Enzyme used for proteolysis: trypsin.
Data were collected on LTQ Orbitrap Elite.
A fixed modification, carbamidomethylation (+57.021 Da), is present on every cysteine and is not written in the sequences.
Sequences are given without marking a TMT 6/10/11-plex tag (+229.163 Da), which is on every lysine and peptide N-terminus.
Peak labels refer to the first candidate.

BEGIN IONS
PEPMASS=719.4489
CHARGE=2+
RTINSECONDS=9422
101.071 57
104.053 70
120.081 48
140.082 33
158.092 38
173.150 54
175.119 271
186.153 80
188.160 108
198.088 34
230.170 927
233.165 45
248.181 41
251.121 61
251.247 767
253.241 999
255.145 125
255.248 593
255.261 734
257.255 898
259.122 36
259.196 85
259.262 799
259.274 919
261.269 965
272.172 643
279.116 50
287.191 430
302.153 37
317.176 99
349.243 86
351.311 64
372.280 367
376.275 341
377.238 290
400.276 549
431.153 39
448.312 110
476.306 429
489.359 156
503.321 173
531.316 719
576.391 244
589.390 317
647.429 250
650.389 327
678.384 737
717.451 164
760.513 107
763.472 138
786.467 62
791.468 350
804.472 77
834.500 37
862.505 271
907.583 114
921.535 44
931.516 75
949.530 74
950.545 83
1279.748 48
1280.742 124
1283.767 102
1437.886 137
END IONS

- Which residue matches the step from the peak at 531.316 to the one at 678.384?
  Between the peaks lies a gap of 147.068, matching phenylalanine (F), for which the residue mass is 147.068.

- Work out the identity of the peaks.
  y1 +K 376.275, y2 +I 489.359, y3 +S 576.391, y4 +A 647.429, y5 +I 760.513, y6 +F 907.583, b1 +G 287.191, b2 +L 400.276, b3 +M 531.316, b4 +F 678.384, b5 +I 791.468, b6 +A 862.505, b7 +S 949.530, a1 259.196, a2 372.280, a3 503.321, a4 650.389, a5 763.472, a7 921.535, precursor 1437.886, imm M 104.053, imm F 120.081, whole tag 230.170

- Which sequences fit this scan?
  GLMFIASIK
Assignment confidence: 0.99

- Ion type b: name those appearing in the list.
  b1, b2, b3, b4, b5, b6 and b7.

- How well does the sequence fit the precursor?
  The mass error is +0.1 ppm, as the calculated m/z is 719.4488.